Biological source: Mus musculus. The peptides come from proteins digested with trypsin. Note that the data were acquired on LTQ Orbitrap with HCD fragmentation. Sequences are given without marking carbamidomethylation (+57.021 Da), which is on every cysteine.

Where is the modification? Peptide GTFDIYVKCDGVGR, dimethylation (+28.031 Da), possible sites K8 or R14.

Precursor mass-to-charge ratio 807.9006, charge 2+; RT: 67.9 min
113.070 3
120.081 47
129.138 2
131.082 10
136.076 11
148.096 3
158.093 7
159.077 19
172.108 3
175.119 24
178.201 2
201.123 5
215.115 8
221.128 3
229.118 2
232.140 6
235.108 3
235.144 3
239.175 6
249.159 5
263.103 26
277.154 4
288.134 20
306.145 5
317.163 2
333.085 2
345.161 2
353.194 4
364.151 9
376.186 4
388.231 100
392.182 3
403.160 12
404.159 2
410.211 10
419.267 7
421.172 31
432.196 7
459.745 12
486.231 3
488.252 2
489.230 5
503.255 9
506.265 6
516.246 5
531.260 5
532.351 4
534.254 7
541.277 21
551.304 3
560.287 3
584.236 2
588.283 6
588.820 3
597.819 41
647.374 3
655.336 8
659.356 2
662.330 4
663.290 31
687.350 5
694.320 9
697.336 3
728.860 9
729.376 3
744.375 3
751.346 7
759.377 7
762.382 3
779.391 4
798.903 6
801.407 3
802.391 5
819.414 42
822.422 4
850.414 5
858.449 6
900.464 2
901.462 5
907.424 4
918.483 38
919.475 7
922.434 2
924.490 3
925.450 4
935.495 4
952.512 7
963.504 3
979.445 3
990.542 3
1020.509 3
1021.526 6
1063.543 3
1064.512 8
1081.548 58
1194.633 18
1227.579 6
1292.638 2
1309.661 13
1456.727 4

Site: K8. Peptide: GTFDIYVK[Dimethyl]CDGVGR. When tested against y1 at 175.119, y4 at 388.231 and y6 at 663.290, the placement at K8 holds and the placement at R14 does not.

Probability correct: 90%
Peak identities: 120.08 is immonium F; 131.08 is a2; 136.08 is immonium Y; 158.09 is y1-NH3; 159.08 is b2; 175.12 is y1; 201.12 is internal DI-CO; 215.12 is y2-NH3; 229.12 is internal DI; 232.14 is y2; 235.11 is internal FD-CO; 249.16 is internal IY-CO; 263.10 is internal FD; 277.15 is internal IY; 288.13 is b3-H2O; 306.15 is b3; 317.16 is internal K[Dimethyl]C; 333.09 is internal CDG; 364.15 is internal TFD; 376.19 is internal FDI; 388.23 is y4; 392.18 is internal DIY; 403.16 is b4-H2O; 410.21 is y7^2+; 419.27 is internal YVK[Dimethyl]; 421.17 is b4; 459.75 is y8^2+; 486.23 is y5-NH3; 503.26 is y5; 506.27 is a5; 516.25 is b5-H2O; 531.26 is internal VK[Dimethyl]CD; 532.35 is internal IYVK[Dimethyl]; 534.25 is b5; 541.28 is y9^2+; 597.82 is y10^2+; 655.34 is y11^2+; 663.29 is y6; 728.86 is y12^2+; 779.39 is y13^2+; 798.90 is p-H2O^2+; 801.41 is y7-H2O; 802.39 is y7-NH3; 819.41 is y7; 901.46 is y8-NH3; 918.48 is y8; 935.50 is b8-NH3; 952.51 is b8; 1063.54 is y9-H2O; 1064.51 is y9-NH3; 1081.55 is y9; 1194.63 is y10; 1227.58 is b10; 1292.64 is y11-NH3; 1309.66 is y11; 1456.73 is y12